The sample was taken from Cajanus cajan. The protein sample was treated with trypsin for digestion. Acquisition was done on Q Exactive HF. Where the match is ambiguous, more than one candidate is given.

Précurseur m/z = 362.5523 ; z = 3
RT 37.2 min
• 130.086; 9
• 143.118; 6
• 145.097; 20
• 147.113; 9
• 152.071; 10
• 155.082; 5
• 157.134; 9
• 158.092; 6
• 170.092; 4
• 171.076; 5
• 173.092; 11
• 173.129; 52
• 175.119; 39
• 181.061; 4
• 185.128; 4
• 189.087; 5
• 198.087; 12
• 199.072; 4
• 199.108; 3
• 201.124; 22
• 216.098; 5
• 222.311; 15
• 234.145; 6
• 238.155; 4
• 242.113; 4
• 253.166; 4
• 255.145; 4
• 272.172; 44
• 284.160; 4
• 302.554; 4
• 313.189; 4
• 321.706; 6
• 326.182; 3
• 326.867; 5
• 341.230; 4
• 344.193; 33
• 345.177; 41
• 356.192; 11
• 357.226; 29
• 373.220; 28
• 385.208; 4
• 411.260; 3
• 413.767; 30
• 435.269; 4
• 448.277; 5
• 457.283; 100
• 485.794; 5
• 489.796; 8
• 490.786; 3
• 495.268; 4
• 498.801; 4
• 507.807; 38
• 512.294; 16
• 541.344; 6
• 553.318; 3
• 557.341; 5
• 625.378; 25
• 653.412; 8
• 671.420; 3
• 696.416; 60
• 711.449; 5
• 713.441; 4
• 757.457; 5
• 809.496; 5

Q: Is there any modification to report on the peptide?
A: No, none to report.

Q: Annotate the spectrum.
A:
145.10 a2+
155.08 b2-H2O+
157.13 internal LA-CO
158.09 y1-NH3+
171.08 internal TS-H2O
173.09 b2+
173.13 internal SL-CO
175.12 y1+
185.13 internal LA
189.09 internal TS
199.11 internal PT
201.12 internal SL
242.11 b3-H2O+
321.71 y5++
341.23 internal ALR
356.19 y3-NH3+
373.22 y3+
413.77 y7++
448.28 y8-H2O++
457.28 y8++
498.80 y9-H2O++
507.81 y9++
512.29 y4-NH3+
625.38 y5-NH3+
809.50 y7-NH3+

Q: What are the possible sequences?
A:
1) ATSLALRPTR, very strong

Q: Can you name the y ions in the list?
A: y1, y3, y5, y7, y8 and y9.

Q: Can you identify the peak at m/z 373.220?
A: At m/z 373.220 the ion is y3+, which denotes the last 3 residues (PTR), charge 1+.